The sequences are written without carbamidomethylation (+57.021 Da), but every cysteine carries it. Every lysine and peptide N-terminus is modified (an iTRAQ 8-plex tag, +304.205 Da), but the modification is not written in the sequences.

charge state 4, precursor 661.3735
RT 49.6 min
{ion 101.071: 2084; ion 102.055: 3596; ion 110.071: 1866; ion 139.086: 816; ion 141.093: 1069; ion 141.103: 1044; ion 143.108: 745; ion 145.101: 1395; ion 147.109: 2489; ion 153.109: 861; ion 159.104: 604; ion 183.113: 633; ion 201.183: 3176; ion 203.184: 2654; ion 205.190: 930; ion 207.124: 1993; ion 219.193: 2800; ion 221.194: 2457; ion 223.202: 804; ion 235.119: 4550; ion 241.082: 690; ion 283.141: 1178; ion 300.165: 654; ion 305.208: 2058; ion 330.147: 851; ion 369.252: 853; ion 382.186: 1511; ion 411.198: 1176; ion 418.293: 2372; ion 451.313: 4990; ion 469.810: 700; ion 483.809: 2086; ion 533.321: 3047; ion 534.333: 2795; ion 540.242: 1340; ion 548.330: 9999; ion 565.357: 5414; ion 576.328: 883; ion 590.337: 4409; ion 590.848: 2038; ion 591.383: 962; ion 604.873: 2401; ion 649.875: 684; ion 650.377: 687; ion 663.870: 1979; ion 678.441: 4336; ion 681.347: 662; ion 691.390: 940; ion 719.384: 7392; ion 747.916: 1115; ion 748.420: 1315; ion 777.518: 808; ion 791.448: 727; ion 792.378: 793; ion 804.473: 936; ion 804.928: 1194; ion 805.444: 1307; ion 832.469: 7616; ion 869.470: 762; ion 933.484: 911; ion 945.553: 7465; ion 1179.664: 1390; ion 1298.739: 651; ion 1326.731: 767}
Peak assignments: {"y_1": 451.313, "y_2": 565.357, "y_3": 678.441, "y_4": 777.518, "b_1": 418.293, "b_2": 533.321, "b_3": 590.337, "b_4": 719.384, "b_5": 832.469, "b_6": 945.553, "b_8": 1179.664, "b_9": 1326.731, "b_9^2+": 663.870, "b_11^2+": 747.916, "b_12^2+": 804.928, "b_14^2+": 933.484, "y_2-17": 548.330, "y_9-18": 1298.739, "y_9-18^2+": 649.875, "a_4": 691.390, "a_5": 804.473, "int(PH-28)": 207.124, "int(PH)": 235.119, "int(PAN)": 283.141, "int(PHF)": 382.186, "int(PANQ)": 411.198, "int(PANQE)": 540.242, "immonium Q": 101.071, "immonium E": 102.055, "immonium H": 110.071, "cleaved tag": 305.208, "y_9-18^2+ M+1": 650.377, "b_11^2+ M+1": 748.420}
Top candidate: LDGEIIPHFPANQEVLNK (prob. 99%)
Molecular formula: C106[13C]14H192N30[15N]2O34; Matched intensity: 69%; Bonds covered: 14 of 17; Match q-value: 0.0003; Neutral mass: 2641.465 Da; Order not fixed by the main ion series: P7-H8, P10-A11, Q13-E14

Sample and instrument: The analysed material came from Capra hircus. Sample details: strain: Anhui white goat; material: ovary; itraq mix: prepubertal and pubertal ovaries. Cleaved with trypsin. Mass spectrometer: Q Exactive HF.